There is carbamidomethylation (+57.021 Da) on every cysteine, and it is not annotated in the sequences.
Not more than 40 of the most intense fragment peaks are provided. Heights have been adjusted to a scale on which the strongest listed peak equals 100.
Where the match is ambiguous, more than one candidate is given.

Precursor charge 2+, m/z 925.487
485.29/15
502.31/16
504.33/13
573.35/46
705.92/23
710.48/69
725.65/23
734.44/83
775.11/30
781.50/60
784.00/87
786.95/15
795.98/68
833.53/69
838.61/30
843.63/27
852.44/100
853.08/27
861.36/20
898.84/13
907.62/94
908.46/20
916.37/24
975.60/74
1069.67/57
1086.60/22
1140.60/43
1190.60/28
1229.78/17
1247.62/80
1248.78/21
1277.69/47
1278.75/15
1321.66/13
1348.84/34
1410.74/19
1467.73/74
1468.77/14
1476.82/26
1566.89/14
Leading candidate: IAVVGYGSQGHAHAQNLK, 99%
Mods: none | Elemental formula: C81H128N26O24 | Calculated monoisotopic mass: 1848.9595 Da | Bond coverage: 14 of 17 | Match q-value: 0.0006 | Protein match: Ketol-acid reductoisomerase (NADP(+)) (ilvC, A6QIQ2) | Taxon: Staphylococcus aureus | Neutral mass: 1848.959 Da | Residues the ladder does not order: I1-A2, S8-Q9, G10-H11
Peak identities: 485.29 = y4-NH3, 502.31 = y4, 573.35 = y5, 705.92 = y13 2+, 710.48 = y6, 725.65 = y14-H2O 2+, 734.44 = y14 2+, 781.50 = y7, 784.00 = y15 2+, 795.98 = b16 2+, 833.53 = y16 2+, 852.44 = b17 2+, 916.37 = prec-H2O 2+, 975.60 = y9, 1069.67 = b11, 1086.60 = y10-NH3, 1140.60 = b12, 1190.60 = y11, 1247.62 = y12, 1248.78 = y12 13C, 1277.69 = b13, 1278.75 = b13 13C, 1348.84 = b14, 1410.74 = y13, 1467.73 = y14, 1468.77 = y14 13C, 1476.82 = b15, 1566.89 = y15

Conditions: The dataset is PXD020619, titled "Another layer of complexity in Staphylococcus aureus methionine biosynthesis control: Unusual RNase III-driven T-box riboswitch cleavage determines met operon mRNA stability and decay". Species sampled: Staphylococcus aureus subsp. aureus str. Newman. Glass-bead lysis, TCEP reduction, iodoacetamide alkylation, tryptic in-solution digest, C18 ZipTip desalting; nanoLC (20 cm C18, 180 min acetonitrile gradient) on Orbitrap Elite/Velos Pro, full scan at 60,000 resolution, top-20 CID MS/MS in ion trap. Sample conditions: strain: Newman; material: cells; medium: chemically defined medium without methionine; treatment: methionine addition after methionine deprivation; dose: 10 mM methionine. Cleavage enzyme: trypsin. Low-resolution MS/MS; allow 0.5 m/z on fragment masses.